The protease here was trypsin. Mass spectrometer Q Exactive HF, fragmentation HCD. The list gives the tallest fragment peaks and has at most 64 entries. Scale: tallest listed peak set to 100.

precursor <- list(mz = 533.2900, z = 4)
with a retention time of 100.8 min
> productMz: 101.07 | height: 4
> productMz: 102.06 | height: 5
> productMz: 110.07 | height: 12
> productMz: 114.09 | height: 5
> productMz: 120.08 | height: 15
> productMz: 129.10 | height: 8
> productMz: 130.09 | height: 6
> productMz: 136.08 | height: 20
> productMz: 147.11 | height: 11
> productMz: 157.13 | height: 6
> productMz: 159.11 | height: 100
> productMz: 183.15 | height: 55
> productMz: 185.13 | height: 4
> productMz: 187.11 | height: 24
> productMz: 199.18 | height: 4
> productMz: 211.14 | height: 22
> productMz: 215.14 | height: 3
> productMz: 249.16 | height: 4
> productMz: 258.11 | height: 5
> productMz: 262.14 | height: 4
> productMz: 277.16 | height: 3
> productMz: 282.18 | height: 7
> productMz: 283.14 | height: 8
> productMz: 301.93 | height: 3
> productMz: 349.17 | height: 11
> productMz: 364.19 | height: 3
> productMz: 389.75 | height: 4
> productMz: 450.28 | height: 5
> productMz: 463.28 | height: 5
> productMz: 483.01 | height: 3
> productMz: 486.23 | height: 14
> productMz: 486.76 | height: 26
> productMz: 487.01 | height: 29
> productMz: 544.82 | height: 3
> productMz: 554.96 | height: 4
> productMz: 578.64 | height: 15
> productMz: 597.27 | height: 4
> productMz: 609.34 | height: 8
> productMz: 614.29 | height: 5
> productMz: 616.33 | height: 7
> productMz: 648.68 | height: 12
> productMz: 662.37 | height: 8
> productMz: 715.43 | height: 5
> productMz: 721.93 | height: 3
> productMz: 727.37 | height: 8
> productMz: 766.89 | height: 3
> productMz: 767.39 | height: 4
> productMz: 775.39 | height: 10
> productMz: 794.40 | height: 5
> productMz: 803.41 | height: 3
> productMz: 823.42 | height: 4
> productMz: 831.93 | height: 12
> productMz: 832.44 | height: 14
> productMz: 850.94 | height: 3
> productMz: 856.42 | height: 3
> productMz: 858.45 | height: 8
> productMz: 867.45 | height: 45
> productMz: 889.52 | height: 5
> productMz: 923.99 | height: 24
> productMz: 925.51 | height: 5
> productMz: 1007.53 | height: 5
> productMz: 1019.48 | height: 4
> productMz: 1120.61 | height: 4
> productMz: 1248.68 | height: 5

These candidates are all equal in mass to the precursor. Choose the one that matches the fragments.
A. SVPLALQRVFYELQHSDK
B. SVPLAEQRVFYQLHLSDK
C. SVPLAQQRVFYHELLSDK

(A)

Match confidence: 0.99
Labelled peaks: y1 147.11, y2 262.14, y3 349.17, y4 486.23, y5 614.29, y6 727.37, y6²⁺ 364.19, y7 856.42, y8 1019.48, y12²⁺ 775.39, y13²⁺ 831.93, y13³⁺ 554.96, y14²⁺ 867.45, y14³⁺ 578.64, y15²⁺ 923.99, y15³⁺ 616.33, y16³⁺ 648.68, y16⁴⁺ 486.76, b2 187.11, y1-H2O 129.10, y1-NH3 130.09, y5-NH3 597.27, y13-NH3²⁺ 823.42, y14-H2O²⁺ 858.45, a2 159.11, int. LA-CO 157.13, int. PL-CO 183.15, int. LA 185.13, int. PL 211.14, int. PLA 282.18, Imm-Q 101.07, Imm-E 102.06, Imm-H 110.07, Imm-F 120.08, Imm-Y 136.08, y16⁴⁺ M+1 487.01, y13²⁺ M+1 832.44